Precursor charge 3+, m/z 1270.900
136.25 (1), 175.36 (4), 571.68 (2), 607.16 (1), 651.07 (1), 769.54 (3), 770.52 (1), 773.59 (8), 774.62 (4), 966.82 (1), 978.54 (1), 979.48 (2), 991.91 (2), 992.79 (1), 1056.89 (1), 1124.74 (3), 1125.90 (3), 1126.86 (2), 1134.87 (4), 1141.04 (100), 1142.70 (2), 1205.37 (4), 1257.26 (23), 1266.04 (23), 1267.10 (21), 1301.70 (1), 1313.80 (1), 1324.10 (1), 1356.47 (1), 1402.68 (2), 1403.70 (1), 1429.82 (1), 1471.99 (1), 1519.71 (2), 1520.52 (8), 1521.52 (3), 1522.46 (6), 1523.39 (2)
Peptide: GGYDGYRPSFSNTPNSGYTQSQFSAPRDYSGYQR
Match confidence: 0.90
Modified residues: none
Formula: C166H232N48O57
Calculated mass: 3809.6731 Da
Matched intensity: 12%
Protein's organism: Homo sapiens
Peak identities: {"175.36": "y1", "571.68": "y9++", "769.54": "b7", "770.52": "b7 iso1", "773.59": "y6", "774.62": "y6 iso1", "1124.74": "y9-NH3", "1205.37": "y21++"}

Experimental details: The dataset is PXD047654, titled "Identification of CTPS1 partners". Source species: Homo sapiens. Conditions of this sample: strain: HEK293T; material: cells; extract: GFP-Trap immunoprecipitate, on-bead tryptic digest. Digest: trypsin. Fragmentation was carried out by HCD, with Orbitrap Fusion as the instrument. Fragment m/z values are accurate only to about 0.5.